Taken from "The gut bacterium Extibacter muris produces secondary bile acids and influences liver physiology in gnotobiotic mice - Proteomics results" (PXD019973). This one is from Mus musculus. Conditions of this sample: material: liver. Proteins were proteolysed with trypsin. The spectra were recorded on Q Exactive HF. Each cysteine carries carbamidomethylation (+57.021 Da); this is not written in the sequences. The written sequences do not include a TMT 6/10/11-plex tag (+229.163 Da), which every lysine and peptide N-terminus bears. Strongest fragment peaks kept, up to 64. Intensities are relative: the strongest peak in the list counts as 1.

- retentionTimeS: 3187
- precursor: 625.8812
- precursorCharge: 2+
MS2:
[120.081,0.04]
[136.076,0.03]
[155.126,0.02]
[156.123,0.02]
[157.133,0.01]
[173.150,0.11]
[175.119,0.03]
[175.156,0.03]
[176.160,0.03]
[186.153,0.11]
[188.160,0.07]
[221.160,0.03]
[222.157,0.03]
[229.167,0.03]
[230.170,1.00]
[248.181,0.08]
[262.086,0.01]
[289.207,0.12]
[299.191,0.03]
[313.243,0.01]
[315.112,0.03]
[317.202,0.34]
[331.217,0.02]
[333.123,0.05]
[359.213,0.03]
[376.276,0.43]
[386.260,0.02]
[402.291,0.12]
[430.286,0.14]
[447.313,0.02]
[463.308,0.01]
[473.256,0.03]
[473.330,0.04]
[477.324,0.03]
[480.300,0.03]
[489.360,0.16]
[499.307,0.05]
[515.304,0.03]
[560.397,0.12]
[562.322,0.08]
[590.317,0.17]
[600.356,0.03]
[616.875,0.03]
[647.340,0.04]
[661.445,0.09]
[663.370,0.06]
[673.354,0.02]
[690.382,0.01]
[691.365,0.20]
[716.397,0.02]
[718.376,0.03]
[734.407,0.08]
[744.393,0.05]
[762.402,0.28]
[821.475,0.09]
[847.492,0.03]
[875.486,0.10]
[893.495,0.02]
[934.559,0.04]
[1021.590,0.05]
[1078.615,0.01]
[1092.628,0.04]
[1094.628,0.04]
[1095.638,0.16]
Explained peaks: 230.170 -> whole tag, 262.086 -> int(CT), 289.207 -> a1, 315.112 -> int(CTA-H2O), 317.202 -> b1, 333.123 -> int(CTA), 376.276 -> y1, 402.291 -> a2, 430.286 -> b2, 489.360 -> y2, 560.397 -> y3, 562.322 -> a3, 590.317 -> b3, 616.875 -> prec-H2O++, 661.445 -> y4, 663.370 -> a4, 673.354 -> b4-H2O, 691.365 -> b4, 734.407 -> a5, 744.393 -> b5-H2O, 762.402 -> b5, 821.475 -> y5, 847.492 -> a6, 875.486 -> b6, 934.559 -> y6
Interpretation: SLCTAIK
P(correct): 99%
Not ruled out: none close
PTMs: only the fixed ones; Bond coverage: 6 of 6; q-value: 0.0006; Observed mass: 1249.748 Da; Order taken from the database: none